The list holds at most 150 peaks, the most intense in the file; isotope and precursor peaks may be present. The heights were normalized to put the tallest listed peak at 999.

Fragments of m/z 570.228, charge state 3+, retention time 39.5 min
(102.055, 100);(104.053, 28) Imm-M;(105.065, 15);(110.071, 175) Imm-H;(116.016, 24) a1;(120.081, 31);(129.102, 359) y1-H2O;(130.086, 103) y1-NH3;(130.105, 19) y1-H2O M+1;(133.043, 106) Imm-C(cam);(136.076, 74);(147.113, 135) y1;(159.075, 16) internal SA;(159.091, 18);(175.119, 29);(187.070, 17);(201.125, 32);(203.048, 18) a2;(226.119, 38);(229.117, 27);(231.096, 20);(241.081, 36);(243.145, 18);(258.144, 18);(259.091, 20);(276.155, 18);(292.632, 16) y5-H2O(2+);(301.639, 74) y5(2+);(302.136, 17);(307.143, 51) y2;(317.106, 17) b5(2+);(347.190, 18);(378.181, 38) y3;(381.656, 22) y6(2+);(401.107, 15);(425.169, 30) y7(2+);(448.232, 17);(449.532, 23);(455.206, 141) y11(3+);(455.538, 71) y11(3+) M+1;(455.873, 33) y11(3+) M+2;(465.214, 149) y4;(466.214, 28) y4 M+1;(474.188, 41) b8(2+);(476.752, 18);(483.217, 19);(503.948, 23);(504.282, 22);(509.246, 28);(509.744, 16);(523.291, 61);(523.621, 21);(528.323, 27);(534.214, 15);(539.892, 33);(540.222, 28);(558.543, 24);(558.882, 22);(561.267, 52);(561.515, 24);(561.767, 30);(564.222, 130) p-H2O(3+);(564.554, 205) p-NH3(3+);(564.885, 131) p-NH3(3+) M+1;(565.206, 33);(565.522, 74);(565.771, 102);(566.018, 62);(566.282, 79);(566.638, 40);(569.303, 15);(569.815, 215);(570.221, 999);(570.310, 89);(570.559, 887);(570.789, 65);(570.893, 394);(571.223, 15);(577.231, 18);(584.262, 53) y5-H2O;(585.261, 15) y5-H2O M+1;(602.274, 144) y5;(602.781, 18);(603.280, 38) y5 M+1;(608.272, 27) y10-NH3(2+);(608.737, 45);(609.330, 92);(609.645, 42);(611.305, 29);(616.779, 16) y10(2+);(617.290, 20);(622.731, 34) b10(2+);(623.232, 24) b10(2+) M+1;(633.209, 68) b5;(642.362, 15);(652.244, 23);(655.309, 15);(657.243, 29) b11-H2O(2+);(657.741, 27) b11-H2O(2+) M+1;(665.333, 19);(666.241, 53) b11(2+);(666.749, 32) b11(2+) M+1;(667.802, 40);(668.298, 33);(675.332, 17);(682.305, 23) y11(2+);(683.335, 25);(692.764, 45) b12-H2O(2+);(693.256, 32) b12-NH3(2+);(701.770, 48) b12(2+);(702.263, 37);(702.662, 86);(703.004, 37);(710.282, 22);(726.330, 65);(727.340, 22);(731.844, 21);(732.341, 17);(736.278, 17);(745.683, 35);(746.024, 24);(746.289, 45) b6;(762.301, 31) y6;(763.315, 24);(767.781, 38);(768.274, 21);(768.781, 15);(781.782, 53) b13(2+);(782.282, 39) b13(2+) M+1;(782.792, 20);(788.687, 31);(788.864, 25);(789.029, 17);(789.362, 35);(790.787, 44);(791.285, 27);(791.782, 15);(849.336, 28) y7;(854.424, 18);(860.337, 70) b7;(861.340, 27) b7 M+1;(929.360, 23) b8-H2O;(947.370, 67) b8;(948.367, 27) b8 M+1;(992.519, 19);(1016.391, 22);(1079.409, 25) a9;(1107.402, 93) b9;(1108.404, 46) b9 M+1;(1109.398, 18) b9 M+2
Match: C(pyrocam)SDMRLNSC(cam)HSAC(cam)K
Reliability: 70%

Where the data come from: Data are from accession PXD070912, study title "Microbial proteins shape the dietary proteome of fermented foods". Recorded for this sample: material: tempeh; extract: SDS lysate, S-Trap tryptic peptides. Protein digestion was performed with trypsin. The instrument in this experiment was Orbitrap Exploris 480; ions were fragmented by HCD.